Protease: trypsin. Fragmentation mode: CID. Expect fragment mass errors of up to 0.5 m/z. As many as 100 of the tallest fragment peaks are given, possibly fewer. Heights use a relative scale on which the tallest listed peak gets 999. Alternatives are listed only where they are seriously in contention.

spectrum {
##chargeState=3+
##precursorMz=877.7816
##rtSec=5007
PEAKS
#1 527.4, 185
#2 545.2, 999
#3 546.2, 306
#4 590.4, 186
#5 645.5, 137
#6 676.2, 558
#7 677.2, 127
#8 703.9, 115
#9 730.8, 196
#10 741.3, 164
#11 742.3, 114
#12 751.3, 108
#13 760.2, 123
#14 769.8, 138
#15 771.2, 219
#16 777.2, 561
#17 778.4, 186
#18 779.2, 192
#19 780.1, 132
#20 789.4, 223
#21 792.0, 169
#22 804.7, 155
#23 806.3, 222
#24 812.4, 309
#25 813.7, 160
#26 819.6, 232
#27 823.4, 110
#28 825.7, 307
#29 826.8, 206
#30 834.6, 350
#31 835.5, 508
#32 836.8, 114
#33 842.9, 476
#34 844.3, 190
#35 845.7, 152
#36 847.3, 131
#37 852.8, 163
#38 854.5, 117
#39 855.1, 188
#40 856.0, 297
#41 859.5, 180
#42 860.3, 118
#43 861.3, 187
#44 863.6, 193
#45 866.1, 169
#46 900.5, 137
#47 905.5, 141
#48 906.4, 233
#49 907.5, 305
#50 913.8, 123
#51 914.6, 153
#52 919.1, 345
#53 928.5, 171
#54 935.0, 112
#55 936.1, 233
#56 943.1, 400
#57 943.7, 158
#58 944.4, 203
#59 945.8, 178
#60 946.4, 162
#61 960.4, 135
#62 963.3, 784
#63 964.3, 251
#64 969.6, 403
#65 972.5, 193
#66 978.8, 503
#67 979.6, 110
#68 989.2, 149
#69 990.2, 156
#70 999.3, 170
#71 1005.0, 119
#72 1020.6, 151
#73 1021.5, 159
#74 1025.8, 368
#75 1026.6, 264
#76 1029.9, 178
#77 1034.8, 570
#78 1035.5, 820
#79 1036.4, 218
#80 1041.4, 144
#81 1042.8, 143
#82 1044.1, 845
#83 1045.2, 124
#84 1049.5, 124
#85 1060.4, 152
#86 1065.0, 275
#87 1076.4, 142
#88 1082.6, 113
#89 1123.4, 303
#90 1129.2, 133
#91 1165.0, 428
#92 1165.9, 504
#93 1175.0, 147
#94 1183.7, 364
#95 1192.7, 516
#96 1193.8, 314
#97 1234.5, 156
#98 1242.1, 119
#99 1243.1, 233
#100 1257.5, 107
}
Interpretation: GLQVVEHACSVTSLMLGETMPSITK
Match confidence: firm, 99%
Mods: none; Mass error: +4.2 ppm; Explained intensity: 27%; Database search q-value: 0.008; Precursor neutral mass: 2630.323 Da
Fragment matches: y5 at 545.2, y6 at 676.2, y7 at 777.2, y8 at 906.4, y9 at 963.3, y10 at 1076.4, y18(2+) at 935.0, b11 at 1123.4, b17(2+) at 863.6, b19(2+) at 978.8, b20(2+) at 1044.1, b23(2+) at 1192.7, b24(2+) at 1243.1, y5 iso1 at 546.2, y6 iso1 at 677.2, y9 iso1 at 964.3